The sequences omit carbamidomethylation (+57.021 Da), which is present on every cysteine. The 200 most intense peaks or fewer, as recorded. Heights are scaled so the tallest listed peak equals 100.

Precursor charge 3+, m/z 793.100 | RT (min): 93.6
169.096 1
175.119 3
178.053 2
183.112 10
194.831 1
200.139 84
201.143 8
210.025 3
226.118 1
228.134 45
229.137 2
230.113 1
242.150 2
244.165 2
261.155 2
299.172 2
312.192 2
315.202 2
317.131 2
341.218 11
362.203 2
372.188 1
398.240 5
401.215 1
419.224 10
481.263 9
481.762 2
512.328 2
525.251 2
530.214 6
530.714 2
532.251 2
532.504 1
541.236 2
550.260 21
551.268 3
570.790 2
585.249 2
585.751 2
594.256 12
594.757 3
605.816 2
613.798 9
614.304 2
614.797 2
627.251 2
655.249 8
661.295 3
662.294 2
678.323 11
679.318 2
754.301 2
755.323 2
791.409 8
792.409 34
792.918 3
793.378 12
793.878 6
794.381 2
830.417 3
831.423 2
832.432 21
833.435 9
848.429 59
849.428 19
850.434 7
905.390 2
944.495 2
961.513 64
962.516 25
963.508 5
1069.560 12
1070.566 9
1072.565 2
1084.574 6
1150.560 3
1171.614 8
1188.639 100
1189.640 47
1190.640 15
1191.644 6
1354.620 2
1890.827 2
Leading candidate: RFDEGKLKAGQSVIGLQMGTNK (probable, 90%)
PTMs: none; Theoretical neutral mass: 2376.2584 Da; Backbone bonds with an ion: 8 of 21; Neutral mass: 2376.278 Da; Residues the ladder does not order: R1-V13, N21-K22
Peak assignments:
| m/z | ion |
|---|---|
| 261.155 | y2 |
| 299.172 | internal-GLQ |
| 362.203 | y3 |
| 372.188 | internal-GQSV |
| 401.215 | y4-H2O |
| 419.224 | y4 |
| 481.263 | y9++ |
| 481.762 | y9++ isotope |
| 532.251 | y5-H2O |
| 550.260 | y5 |
| 551.268 | y5 isotope |
| 661.295 | y6-NH3 |
| 662.294 | y6-NH3 isotope |
| 678.323 | y6 |
| 791.409 | y7 |
| 830.417 | y8-H2O |
| 831.423 | y8-H2O isotope |
| 848.429 | y8 |
| 849.428 | y8 isotope |
| 850.434 | y8 2nd isotope |
| 944.495 | y9-NH3 |
| 961.513 | y9 |
| 962.516 | y9 isotope |

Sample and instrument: The sample comes from Homo sapiens. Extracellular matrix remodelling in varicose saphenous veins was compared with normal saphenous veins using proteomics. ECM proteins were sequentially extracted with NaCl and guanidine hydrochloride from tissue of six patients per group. Recorded for this sample: material: saphenous vein tissue; clinical group: normal saphenous vein; extract: 4 M guanidine hydrochloride extract. Protein digestion was performed with trypsin. Fragmentation was carried out by HCD.